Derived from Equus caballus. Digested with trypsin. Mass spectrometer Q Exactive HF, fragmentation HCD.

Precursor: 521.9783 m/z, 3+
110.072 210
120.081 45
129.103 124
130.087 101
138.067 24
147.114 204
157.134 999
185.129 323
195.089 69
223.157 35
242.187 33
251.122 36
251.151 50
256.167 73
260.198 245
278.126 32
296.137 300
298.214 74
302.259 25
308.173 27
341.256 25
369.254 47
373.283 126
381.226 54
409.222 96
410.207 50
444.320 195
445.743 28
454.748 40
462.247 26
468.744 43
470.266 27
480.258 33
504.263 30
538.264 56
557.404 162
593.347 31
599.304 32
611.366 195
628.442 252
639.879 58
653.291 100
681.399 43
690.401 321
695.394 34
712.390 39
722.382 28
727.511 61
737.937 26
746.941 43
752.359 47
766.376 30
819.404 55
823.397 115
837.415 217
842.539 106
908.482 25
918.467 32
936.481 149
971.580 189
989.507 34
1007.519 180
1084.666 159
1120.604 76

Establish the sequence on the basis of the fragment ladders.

The precursor ion (m/z 521.9783, charge 3+) has a neutral mass of 1562.913 Da.

For the y series, read from the C-terminus and start from water plus a proton (19.018):
y1 147.114: +128.096 = K
y2 260.198: +113.084 = L/I
y3 373.283: +113.085 = L/I
y4 444.320: +71.037 = A
y5 557.404: +113.084 = L/I
y6 628.442: +71.038 = A
y7 727.511: +99.069 = V
y8 842.539: +115.028 = D
y9 971.580: +129.041 = E
y10 1084.666: +113.086 = L/I
Last y ion to MH+: 479.25 = residues not identified by this step

The b series goes from the N-terminus, and its starting value is a proton (1.007):
b2 185.129: +184.122 = tentatively A + L/I, order unknown
b? 480.258: +295.129 = residues not identified by this step
b? 593.347: +113.089 = L/I
b? 722.382: +129.035 = E
b? 837.415: +115.033 = D
b? 936.481: +99.066 = V
b? 1007.519: +71.038 = A
b? 1120.604: +113.085 = L/I

Sequence with mass gaps: [gap 184.122][gap 295.129]LEDVALALLK. L = Leu or Ile.

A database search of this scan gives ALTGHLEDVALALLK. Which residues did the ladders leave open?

Gap 184.122 -> AL (184.121)
Gap 295.129 -> TGH (295.128)
Peptide mass: 1562.903 Da (calculated).

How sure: firm, 99%
Fragment ions: imm H (110.072); y1-H2O (129.103); y1-NH3 (130.087); y1 (147.114); a2 (157.134); b2 (185.129); internal GH (195.089); internal HL-CO (223.157); y2-H2O (242.187); internal HL (251.151); internal ALA (256.167); y2 (260.198); internal TGH-H2O (278.126); internal TGH (296.137); internal LAL (298.214); internal GHL (308.173); internal ALAL (369.254); y3 (373.283); internal LTGH (409.222); b8-H2O++ (410.207); y4 (444.320); b5-H2O (462.247); b9++ (468.744); b5 (480.258); b10++ (504.263); y5 (557.404); b6 (593.347); y11++ (611.366); y6 (628.442); y12++ (639.879); y13-H2O++ (681.399); y13++ (690.401); b7 (722.382); y7 (727.511); y14-H2O++ (737.937); y14++ (746.941); b8-H2O (819.404); b8 (837.415); y8 (842.539); a9 (908.482); b9-H2O (918.467); b9 (936.481); y9 (971.580); b10-H2O (989.507); b10 (1007.519); y10 (1084.666); b11 (1120.604)